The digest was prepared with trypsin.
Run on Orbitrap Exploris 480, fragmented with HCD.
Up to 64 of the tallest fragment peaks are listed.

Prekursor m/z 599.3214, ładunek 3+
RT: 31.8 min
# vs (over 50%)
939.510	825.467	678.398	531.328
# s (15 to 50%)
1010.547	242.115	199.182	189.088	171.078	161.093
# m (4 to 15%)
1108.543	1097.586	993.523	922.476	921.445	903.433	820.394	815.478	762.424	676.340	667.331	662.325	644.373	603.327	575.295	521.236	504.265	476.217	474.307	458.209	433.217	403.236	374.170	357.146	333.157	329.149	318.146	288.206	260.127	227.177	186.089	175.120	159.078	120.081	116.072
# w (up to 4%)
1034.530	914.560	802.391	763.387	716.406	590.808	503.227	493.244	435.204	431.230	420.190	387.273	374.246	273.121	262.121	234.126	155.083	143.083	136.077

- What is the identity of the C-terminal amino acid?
  R, arginine.

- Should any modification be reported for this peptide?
  No reportable modification.

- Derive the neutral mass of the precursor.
  1794.942 Da, calculated as (m/z − 1.00728) × 3.

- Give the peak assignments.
  y1 175.120 | y4 433.217 | y6 575.295 | y7 662.325 | y9 820.394 | y10 921.445 | y11 1034.530 | y14++ 676.340 | b2 227.177 | b3 374.246 | b7 762.424 | y9-H2O 802.391 | y10-H2O 903.433 | y14-H2O++ 667.331 | a2 199.182 | int(TGT-H2O) 242.115 | int(TGT) 260.127 | int(ANS) 273.121 | int(PGY) 318.146 | int(PGYL) 431.230 | F immonium 120.081 | Y immonium 136.077

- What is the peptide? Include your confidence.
  #1 LIFAPGYLTGTSAANSGR [0.99]

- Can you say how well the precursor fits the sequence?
  Taking 599.3161 as the calculated m/z, the error equals +8.9 ppm.

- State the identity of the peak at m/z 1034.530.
  m/z 1034.530 corresponds to y11, i.e. the last 11 residues (LTGTSAANSGR), charge 1+.

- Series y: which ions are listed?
  y1, y4, y6, y7, y9, y10, y11 and y14.